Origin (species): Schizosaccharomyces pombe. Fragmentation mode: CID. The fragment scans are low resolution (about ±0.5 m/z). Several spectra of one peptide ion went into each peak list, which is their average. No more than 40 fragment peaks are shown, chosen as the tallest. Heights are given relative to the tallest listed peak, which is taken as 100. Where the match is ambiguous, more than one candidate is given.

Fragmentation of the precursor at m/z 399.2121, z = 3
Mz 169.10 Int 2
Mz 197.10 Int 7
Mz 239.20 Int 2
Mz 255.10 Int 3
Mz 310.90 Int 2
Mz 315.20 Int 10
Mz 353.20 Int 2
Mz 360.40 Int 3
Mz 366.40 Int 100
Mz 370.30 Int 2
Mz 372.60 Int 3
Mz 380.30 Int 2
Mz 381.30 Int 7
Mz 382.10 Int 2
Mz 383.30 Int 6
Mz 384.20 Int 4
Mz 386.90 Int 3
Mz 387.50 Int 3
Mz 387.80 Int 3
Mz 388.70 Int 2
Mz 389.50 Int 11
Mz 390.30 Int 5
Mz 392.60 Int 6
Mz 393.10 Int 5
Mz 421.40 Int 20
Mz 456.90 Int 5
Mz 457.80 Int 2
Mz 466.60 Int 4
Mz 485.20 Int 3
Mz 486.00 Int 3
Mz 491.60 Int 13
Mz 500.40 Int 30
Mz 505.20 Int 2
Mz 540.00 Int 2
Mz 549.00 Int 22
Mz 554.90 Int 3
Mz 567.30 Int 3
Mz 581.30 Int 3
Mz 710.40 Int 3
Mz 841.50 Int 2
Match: VPSAPDFVHAR
Match confidence: 0.99
Close rivals: n/a
Chemical formula: C54H82N16O15
Theoretical neutral mass: 1194.6146 Da
Stretches of unproven order: P5-D6, F7-V8, H9-R11
Ions assigned: a2+ at 169.10; b2+ at 197.10; y5++ at 315.20; y10+++ at 366.40; y3+ at 383.30; y7++ at 421.40; y8++ at 456.90; y9-H2O++ or y9-NH3++ at 491.60; y9++ at 500.40; y10++ at 549.00; b6+ at 567.30; y7+ at 841.50